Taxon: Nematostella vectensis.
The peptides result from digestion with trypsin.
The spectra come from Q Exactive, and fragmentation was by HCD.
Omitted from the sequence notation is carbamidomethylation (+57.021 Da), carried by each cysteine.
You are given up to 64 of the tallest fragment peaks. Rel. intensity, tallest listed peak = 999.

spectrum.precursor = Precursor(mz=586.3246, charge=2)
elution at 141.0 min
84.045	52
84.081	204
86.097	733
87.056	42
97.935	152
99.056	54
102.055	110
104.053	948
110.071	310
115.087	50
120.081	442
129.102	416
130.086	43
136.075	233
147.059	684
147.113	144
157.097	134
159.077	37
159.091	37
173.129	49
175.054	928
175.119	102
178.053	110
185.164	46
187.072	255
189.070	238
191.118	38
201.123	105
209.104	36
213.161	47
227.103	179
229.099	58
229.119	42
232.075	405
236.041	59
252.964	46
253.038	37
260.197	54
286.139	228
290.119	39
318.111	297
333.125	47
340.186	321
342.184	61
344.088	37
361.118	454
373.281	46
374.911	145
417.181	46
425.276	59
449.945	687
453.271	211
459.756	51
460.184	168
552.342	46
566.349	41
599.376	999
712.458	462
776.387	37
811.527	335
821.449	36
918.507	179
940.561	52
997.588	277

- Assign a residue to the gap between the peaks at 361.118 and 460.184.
  The spacing of 99.066 matches valine (V), whose residue mass is 99.068.

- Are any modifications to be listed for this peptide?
  Yes: carbamylation on the N-terminus.

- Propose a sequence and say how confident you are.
  (+43.01)-MGEVIPELLK
Posterior probability: 0.90

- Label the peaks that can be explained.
  84.045: imm E-H2O; 84.081: imm K-NH3; 86.097: imm L/I; 102.055: imm E; 104.053: imm M; 129.102: y1-H2O; 130.086: y1-NH3; 147.059: a1; 147.113: y1; 159.077: int. GE-CO; 175.054: b1; 185.164: int. VI-CO; 187.072: int. GE; 201.123: int. EV-CO; 213.161: int. VI; 227.103: int. PE; 229.119: int. EV; 232.075: b2; 260.197: y2; 286.139: int. GEV; 333.125: a3; 340.186: int. IPE; 361.118: b3; 373.281: y3; 453.271: int. IPEL; 460.184: b4; 599.376: y5; 712.458: y6; 811.527: y7; 940.561: y8; 997.588: y9

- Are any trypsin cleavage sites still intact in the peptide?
  Zero.

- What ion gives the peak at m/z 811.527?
  The ion observed at m/z 811.527 is y7. It represents the last 7 residues (VIPELLK), charge 1+.